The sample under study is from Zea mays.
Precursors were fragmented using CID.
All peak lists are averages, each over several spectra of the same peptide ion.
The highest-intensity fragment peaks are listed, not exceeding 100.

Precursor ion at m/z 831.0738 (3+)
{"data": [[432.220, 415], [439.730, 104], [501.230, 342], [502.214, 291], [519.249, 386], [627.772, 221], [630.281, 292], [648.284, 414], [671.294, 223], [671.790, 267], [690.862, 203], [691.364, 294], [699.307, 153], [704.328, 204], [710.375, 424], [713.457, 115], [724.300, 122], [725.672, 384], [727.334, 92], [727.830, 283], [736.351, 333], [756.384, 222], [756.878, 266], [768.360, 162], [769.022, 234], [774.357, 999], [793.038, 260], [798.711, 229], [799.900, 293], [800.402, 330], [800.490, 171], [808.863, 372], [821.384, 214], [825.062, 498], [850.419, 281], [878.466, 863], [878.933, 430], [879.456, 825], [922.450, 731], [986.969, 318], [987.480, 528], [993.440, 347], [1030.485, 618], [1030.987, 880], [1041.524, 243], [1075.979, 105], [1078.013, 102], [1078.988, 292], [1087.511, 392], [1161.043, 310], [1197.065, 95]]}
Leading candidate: VAFNSESGTSMSC(+57.02)PHVSGVVGLLR (99%)
Mods: carbamidomethylation on C13 | Formula: C105H171N31O35S2 | Matched intensity: 56% | Cleavages seen: 12 of 23 | Residues whose order the peaks leave open: V1-A2, S12-V16, G18-R24
Peaks accounted for: b(4) (432.220) | b(5) (519.249) | b(6)-H2O (630.281) | b(6) (648.284) | y(13)(2+) (690.862) | y(13)(2+)+i (691.364) | y(7) (713.457) | y(14)(2+) (756.384) | y(14)(2+)+i (756.878) | y(22)(3+) (774.357) | y(15)(2+) (799.900) | y(15)(2+)+i (800.402) | y(8) (800.490) | parent-H2O(3+) (825.062) | y(16)(2+) (850.419) | y(17)(2+) (878.933) | y(18)(2+) (922.450) | y(19)(2+) (986.969) | y(19)(2+)+i (987.480) | y(20)(2+) (1030.485) | y(20)(2+)+i (1030.987) | y(21)-NH3(2+) (1078.988) | y(21)(2+) (1087.511) | y(22)(2+) (1161.043)